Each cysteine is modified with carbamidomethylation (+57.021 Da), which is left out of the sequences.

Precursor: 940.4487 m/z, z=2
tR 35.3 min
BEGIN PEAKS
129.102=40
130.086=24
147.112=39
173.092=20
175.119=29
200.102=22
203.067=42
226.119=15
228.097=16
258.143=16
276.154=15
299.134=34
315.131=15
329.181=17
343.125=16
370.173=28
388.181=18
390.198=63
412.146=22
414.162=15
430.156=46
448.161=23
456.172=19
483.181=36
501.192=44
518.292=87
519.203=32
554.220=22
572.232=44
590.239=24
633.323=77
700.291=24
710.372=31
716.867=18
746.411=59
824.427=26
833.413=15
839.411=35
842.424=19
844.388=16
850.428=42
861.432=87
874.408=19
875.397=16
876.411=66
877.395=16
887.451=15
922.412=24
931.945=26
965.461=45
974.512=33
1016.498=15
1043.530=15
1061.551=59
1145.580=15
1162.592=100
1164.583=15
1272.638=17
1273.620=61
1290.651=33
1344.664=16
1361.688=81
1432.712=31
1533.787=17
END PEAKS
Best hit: SDSGTAAQTSLDIDKNEK - 99%
Chemical formula: C75H126N22O34 | Calculated monoisotopic mass: 1878.8807 Da | Precursor error: +1.2 ppm | Cleavages seen: 15 of 17 | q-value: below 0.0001 | From protein: BRCA1-A complex subunit RAP80 (UIMC1, Q96RL1) | Position in protein: 545-562 | Protein's organism: Homo sapiens | Measured neutral mass: 1878.883 Da | Order not fixed by the main ion series: S1-D2, S3-G4
Marked peaks:
mz,ion
147.112,y1
276.154,y2
390.198,y3
518.292,y4
633.323,y5
746.411,y6
861.432,y7
974.512,y8
1061.551,y9
1162.592,y10
1290.651,y11
1361.688,y12
1432.712,y13
716.867,y13 2+
1533.787,y14
839.411,y16 2+
203.067,b2
448.161,b5
519.203,b6
590.239,b7
129.102,y1-H2O
130.086,y1-NH3
258.143,y2-H2O
1043.530,y9-H2O
1145.580,y10-NH3
1272.638,y11-H2O
1273.620,y11-NH3
1344.664,y12-NH3
430.156,b5-H2O
501.192,b6-H2O
572.232,b7-H2O
700.291,b8-H2O
931.945,prec-NH3 2+
173.092,int. TA
200.102,int. AQ
388.181,int. AQTS

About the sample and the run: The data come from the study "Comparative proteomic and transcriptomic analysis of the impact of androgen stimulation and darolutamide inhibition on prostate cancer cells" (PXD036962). Sample species: Homo sapiens. Experimental condition: strain: VCaP; material: prostate cancer cell line. Digestion was done with trypsin. Run on Q Exactive Plus, fragmented with HCD.